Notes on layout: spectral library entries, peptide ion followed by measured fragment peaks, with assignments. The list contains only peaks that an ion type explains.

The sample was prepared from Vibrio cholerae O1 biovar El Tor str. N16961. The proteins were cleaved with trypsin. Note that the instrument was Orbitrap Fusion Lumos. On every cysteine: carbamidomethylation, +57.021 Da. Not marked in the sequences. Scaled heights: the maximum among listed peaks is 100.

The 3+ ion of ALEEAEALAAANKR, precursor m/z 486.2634
157.134  100 (a2)
175.119  15 (y1)
185.129  34 (b2)
201.087  20 (int EA)
241.082  8 (int EE-H2O)
259.093  12 (int EE)
272.124  15 (int AEA)
312.118  16 (int EEA-H2O)
330.129  10 (int EEA)
407.748  12 (y8^2)
472.271  11 (y9^2)
488.296  17 (y4)
507.789  20 (y10^2)
559.333  40 (y5)
572.311  18 (y11^2)
627.826  15 (y12-H2O^2)
630.369  77 (y6)
636.832  36 (y12^2)
743.453  44 (y7)
814.493  35 (y8)
943.534  16 (y9)
1014.572  15 (y10)
Confidence: near certain

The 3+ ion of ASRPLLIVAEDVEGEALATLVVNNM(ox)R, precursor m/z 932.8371
201.087  16 (int AE)
258.109  17 (int GEA)
298.104  18 (int AED-H2O)
316.115  39 (int AED)
415.182  27 (int VAED)
436.198  16 (y3)
486.243  35 (y4-CH4SO)
550.241  56 (y4)
583.334  31 (b11^2)
585.312  53 (y5-CH4SO)
632.866  16 (b12^2)
638.403  28 (b6)
649.310  75 (y5)
684.380  75 (y6-CH4SO)
725.901  16 (b14^2)
748.378  100 (y6)
751.485  67 (b7)
790.423  22 (b15^2)
797.464  39 (y7-CH4SO)
822.554  15 (a8)
825.941  17 (b16^2)
850.552  77 (b8)
861.462  53 (y7)
898.512  77 (y8-CH4SO)
921.590  34 (b9)
962.510  80 (y8)
969.550  83 (y9-CH4SO)
1033.548  76 (y9)
1050.633  35 (b10)
1082.636  34 (y10-CH4SO)
1146.634  31 (y10)
1153.676  20 (y11-CH4SO)
1165.660  96 (b11)
1217.671  16 (y11)
1264.731  44 (b12)
1339.742  15 (y13-CH4SO)
1393.771  39 (b13)
1579.839  16 (b15)
1650.875  15 (b16)
Confidence: near certain

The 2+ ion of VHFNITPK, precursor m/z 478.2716
110.072  27 (imm(H))
120.081  13 (imm(F))
129.103  21 (y1-H2O)
130.087  7 (y1-NH3)
147.113  18 (y1)
209.140  24 (a2)
226.155  23 (y2-H2O)
237.135  83 (b2)
244.166  100 (y2)
262.119  13 (int FN)
285.135  10 (int HF)
345.214  17 (y3)
375.202  8 (int FNI)
384.204  18 (b3)
419.733  10 (y7-H2O^2)
428.738  93 (y7^2)
476.250  12 (int FNIT)
498.247  13 (b4)
512.262  7 (int HFNI)
572.342  13 (y5)
611.331  13 (b5)
694.367  11 (b6-H2O)
712.377  9 (b6)
719.409  83 (y6)
856.466  15 (y7)
Confidence: near certain

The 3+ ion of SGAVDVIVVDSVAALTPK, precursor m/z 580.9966
129.102  11 (y1-H2O)
145.061  15 (b2)
147.113  13 (y1)
187.107  10 (int SV)
215.103  21 (int VD)
216.098  29 (b3)
244.166  66 (y2)
314.171  15 (int VDV)
315.167  15 (b4)
328.187  13 (y3-NH3)
345.214  46 (y3)
412.181  22 (b5-H2O)
427.256  15 (int VDVI)
430.193  28 (b5)
458.298  12 (y4)
501.269  12 (a6)
511.250  17 (b6-H2O)
529.262  51 (b6)
529.338  26 (y5)
600.372  100 (y6)
614.352  10 (a7)
624.338  13 (b7-H2O)
642.346  60 (b7)
699.439  18 (y7)
741.416  36 (b8)
786.473  35 (y8)
883.490  12 (y9-H2O)
901.500  68 (y9)
982.564  13 (y10-H2O)
1000.569  42 (y10)
1099.639  15 (y11)
Confidence: near certain